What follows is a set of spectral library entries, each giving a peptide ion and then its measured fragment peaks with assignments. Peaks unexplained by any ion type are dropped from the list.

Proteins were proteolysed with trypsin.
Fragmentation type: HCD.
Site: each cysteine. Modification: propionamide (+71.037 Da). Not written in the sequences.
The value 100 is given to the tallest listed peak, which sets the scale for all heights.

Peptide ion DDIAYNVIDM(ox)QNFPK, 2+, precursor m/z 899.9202
129.102 / 28 "y1-18"
130.086 / 8 "y1-17"
136.076 / 31 "Imm-Y"
147.112 / 16 "y1"
186.123 / 14 "NV-28 internal"
201.123 / 10 "DI-28 internal"
207.112 / 11 "AY-28 internal"
214.118 / 9 "NV internal"
226.155 / 11 "y2-18"
229.117 / 9 "DI internal"
231.061 / 21 "b2"
235.108 / 10 "AY internal"
244.165 / 64 "y2"
278.113 / 21 "YN internal"
316.150 / 22 "a3"
344.144 / 100 "b3"
349.150 / 16 "AYN internal"
377.183 / 11 "YNV internal"
391.235 / 18 "y3"
415.181 / 61 "b4"
448.219 / 11 "AYNV internal"
505.278 / 14 "y4"
550.246 / 8 "a5"
578.244 / 15 "b5"
633.337 / 10 "y5"
675.255 / 11 "b6-17"
692.289 / 7 "b6"
716.372 / 13 "y6-64"
780.369 / 26 "y6"
791.356 / 25 "b7"
831.398 / 26 "y7-64"
895.395 / 46 "y7"
944.484 / 40 "y8-64"
1008.480 / 77 "y8"
1043.547 / 20 "y9-64"
1107.550 / 25 "y9"
1157.594 / 28 "y10-64"
1221.589 / 43 "y10"
1320.655 / 18 "y11-64"
1384.659 / 25 "y11"
1455.696 / 10 "y12"
Estimated confidence: 0.99

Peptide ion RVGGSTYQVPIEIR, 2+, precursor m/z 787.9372
136.076 / 19 "Imm-Y"
157.109 / 10 "y1-18"
158.092 / 9 "y1-17"
175.119 / 53 "y1"
214.118 / 4 "VGG internal"
239.150 / 5 "b2-17"
271.177 / 6 "y2-17"
288.202 / 100 "y2"
340.187 / 11 "PIE internal"
400.223 / 4 "y3-17"
610.359 / 12 "y5-17"
627.386 / 10 "y5"
779.423 / 64 "parent-17^2"
849.412 / 9 "b8"
920.499 / 12 "a9"
931.459 / 5 "b9-17"
948.488 / 25 "b9"
1158.625 / 5 "b11"
1259.668 / 8 "a12"
1270.629 / 6 "b12-17"
1287.669 / 52 "b12"
1319.689 / 8 "y12"
1400.748 / 8 "b13"
1418.761 / 8 "y13"
Estimated confidence: 0.99

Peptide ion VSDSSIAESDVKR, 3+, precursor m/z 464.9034
102.055 / 6 "Imm-E"
157.060 / 8 "SS-18 internal"
157.133 / 4 "IA-28 internal"
159.113 / 31 "a2"
169.097 / 5 "b2-18"
173.091 / 6 "AE-28 internal"
173.128 / 13 "SI-28 internal"
175.071 / 9 "SS internal"
175.119 / 23 "y1"
185.056 / 3 "SD-18 internal"
185.129 / 3 "IA internal"
187.107 / 19 "b2"
201.087 / 7 "AE internal"
201.122 / 5 "SI internal"
203.066 / 20 "SD internal"
270.107 / 3 "AES-18 internal"
272.087 / 23 "SDS-18 internal"
284.122 / 3 "b3-18"
288.119 / 3 "AES internal"
290.098 / 11 "SDS internal"
303.214 / 4 "y2"
377.130 / 4 "SDSS internal"
402.281 / 14 "y3"
517.310 / 5 "y4"
546.286 / 3 "y10^2"
604.341 / 30 "y5"
647.315 / 4 "y12^2"
715.369 / 5 "y6-18"
716.362 / 3 "y6-17"
733.382 / 37 "y6"
804.419 / 100 "y7"
917.508 / 19 "y8"
1004.532 / 8 "y9"
1091.561 / 4 "y10"
Estimated confidence: 0.99

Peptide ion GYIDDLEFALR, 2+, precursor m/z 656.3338
102.055 / 16 "Imm-E"
120.081 / 49 "Imm-F"
136.075 / 76 "Imm-Y"
175.119 / 49 "y1"
193.097 / 96 "a2"
221.092 / 39 "b2"
288.203 / 9 "y2"
344.143 / 20 "IDD internal"
359.239 / 12 "y3"
506.309 / 31 "y4"
635.350 / 41 "y5"
748.434 / 41 "y6"
863.465 / 38 "y7"
978.488 / 100 "y8"
1091.570 / 30 "y9"
Estimated confidence: 0.99

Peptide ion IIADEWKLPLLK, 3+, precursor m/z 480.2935
102.055 / 25 "Imm-E"
129.102 / 85 "y1-18"
130.086 / 42 "y1-17"
147.113 / 68 "y1"
159.092 / 29 "Imm-W"
199.180 / 100 "a2"
227.176 / 18 "b2"
260.196 / 25 "y2"
300.157 / 7 "IAD internal"
316.114 / 20 "ADE internal"
324.229 / 10 "LPL internal"
437.312 / 6 "LPLL internal"
470.334 / 38 "y4"
502.189 / 11 "ADEW internal"
504.815 / 7 "y8-18^2"
583.414 / 21 "y5"
606.852 / 20 "y10^2"
663.395 / 8 "y11^2"
711.511 / 23 "y6"
897.589 / 15 "y7"
1066.584 / 10 "b9"
Estimated confidence: 0.99

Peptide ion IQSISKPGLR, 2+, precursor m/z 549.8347
84.045 / 24 "Imm-Q-17"
84.081 / 18 "Imm-K-17"
86.097 / 100 "Imm-L/I"
101.071 / 15 "Imm-Q"
158.093 / 6 "y1-17"
175.119 / 24 "y1"
225.123 / 12 "b2-17"
242.149 / 31 "b2"
311.171 / 14 "b3-18"
312.154 / 5 "b3-17"
329.182 / 11 "b3"
442.275 / 29 "y4"
484.779 / 6 "y9-17^2"
493.289 / 5 "y9^2"
570.373 / 7 "y5"
657.401 / 32 "b6"
770.484 / 13 "y7"
857.520 / 52 "y8"
Estimated confidence: 0.99